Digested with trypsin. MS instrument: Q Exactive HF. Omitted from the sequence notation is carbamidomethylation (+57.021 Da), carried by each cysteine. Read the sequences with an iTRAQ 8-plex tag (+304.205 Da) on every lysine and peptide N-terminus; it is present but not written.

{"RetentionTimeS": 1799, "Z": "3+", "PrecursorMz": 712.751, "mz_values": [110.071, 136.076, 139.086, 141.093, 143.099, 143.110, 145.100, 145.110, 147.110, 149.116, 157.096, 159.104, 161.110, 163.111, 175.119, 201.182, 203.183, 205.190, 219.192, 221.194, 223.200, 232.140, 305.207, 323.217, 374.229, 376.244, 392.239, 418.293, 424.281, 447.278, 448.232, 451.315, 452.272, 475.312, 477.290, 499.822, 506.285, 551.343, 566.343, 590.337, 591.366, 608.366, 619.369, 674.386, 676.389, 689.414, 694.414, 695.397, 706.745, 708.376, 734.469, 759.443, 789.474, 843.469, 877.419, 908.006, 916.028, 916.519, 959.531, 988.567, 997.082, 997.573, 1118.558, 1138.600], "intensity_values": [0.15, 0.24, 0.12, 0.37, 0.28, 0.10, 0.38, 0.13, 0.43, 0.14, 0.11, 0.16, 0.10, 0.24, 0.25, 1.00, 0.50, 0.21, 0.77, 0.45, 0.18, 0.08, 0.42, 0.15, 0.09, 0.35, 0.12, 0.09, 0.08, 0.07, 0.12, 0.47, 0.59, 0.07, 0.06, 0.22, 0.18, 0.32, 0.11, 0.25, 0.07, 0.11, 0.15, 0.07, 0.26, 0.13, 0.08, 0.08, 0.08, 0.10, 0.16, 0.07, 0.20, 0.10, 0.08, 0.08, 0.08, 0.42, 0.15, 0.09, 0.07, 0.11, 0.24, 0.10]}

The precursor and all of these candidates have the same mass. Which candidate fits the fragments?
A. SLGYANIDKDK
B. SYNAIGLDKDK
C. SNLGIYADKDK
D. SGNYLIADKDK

C; SNLGIYADKDK. Ion types: b and y; matched: 6 for A, 6 for B, 12 for C and 6 for D.

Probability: 99%
Peak assignments: {"136.076": "imm. Y", "392.239": "b1", "451.315": "y1", "499.822": "y3^2", "506.285": "b2", "566.343": "y2", "619.369": "b3", "674.386": "y6^2", "676.389": "b4", "706.745": "parent-H2O^3", "759.443": "y8^2", "789.474": "b5", "843.469": "b10^2", "1138.600": "b8"}